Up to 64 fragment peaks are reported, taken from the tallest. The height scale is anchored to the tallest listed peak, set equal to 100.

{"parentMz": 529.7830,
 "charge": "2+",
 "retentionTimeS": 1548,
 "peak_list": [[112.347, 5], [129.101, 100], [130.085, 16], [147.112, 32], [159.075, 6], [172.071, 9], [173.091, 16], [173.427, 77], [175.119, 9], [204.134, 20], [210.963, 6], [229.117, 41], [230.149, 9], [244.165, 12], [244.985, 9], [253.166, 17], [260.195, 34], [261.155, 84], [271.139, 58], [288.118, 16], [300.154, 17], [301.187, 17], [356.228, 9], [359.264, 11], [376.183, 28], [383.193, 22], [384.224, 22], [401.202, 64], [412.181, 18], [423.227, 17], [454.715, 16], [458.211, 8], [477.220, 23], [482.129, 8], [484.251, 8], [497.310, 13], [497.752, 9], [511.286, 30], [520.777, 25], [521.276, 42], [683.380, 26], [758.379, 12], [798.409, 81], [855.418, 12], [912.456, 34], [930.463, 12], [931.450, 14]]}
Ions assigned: 147.112 y1, 204.134 y2, 261.155 y3, 376.183 y4, 497.310 b4, 683.380 b6, 798.409 b7, 855.418 b8, 912.456 b9, 129.101 y1-H2O, 130.085 y1-NH3, 253.166 b2-NH3, 520.777 prec-H2O++, 521.276 prec-NH3++
Best candidate: IRVQGEDGGK [confident]
Mods: none | Mass error: -0.2 ppm | Backbone bonds with an ion: 5 of 9 | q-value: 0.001 | From protein: Serine--tRNA ligase (serS, C0D9C7) | Residues whose order the peaks leave open: I1-Q4, G5-E6

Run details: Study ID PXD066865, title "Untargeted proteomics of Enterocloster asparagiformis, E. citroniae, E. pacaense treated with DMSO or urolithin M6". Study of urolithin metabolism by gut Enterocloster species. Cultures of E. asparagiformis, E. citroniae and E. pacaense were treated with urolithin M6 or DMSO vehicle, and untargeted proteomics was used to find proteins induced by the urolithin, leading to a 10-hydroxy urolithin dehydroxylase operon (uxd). Sample details: material: cell lysate; treatment: vehicle (DMSO); time: 4 h. Proteins were digested with trypsin. Mass spectrometer: Orbitrap Fusion.